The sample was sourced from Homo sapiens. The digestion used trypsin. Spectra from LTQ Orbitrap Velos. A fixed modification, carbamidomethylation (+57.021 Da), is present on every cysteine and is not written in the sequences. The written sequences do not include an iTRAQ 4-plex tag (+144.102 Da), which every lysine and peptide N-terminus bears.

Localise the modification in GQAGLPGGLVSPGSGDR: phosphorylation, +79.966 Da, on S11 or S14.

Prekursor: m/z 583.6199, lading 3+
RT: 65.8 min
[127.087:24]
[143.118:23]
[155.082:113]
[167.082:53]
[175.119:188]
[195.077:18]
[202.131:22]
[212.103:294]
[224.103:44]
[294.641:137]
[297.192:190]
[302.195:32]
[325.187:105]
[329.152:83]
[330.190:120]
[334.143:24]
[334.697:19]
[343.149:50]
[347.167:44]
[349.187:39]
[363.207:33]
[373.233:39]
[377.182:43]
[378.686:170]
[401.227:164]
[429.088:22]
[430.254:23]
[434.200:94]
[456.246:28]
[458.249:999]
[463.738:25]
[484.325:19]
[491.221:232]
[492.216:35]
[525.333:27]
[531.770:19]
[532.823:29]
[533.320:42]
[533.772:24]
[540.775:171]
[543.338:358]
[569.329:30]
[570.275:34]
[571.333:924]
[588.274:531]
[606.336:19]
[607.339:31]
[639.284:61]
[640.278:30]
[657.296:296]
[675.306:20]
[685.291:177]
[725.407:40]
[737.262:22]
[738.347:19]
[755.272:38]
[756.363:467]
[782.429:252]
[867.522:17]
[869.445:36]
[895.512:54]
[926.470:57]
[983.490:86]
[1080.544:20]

S11 is the site: GQAGLPGGLVS(ph)PGSGDR. Placement on S11 fits y(6)(2+) at 294.641, y(5) at 491.221 and y(6) at 588.274; placement on S14 does not.

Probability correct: 99%
Peak labels: 127.087 = PG-28 internal, 155.082 = PG internal, 175.119 = y(1), 202.131 = b(1), 212.103 = PGG internal, 294.641 = y(6)(2+), 302.195 = a(2), 325.187 = GLPG internal, 329.152 = y(3)-18, 330.190 = b(2), 347.167 = y(3), 373.233 = a(3), 378.686 = y(8)-98(2+), 401.227 = b(3), 430.254 = a(4), 434.200 = y(4), 458.249 = b(4), 463.738 = y(10)-98(2+), 491.221 = y(5), 492.216 = y(5)+i, 540.775 = y(12)-98(2+), 543.338 = a(5), 571.333 = b(5), 588.274 = y(6), 657.296 = y(7)-98, 725.407 = b(7), 737.262 = y(7)-18, 755.272 = y(7), 756.363 = y(8)-98, 782.429 = b(8), 867.522 = a(9), 869.445 = y(9)-98, 895.512 = b(9), 926.470 = y(10)-98, 983.490 = y(11)-98, 1080.544 = y(12)-98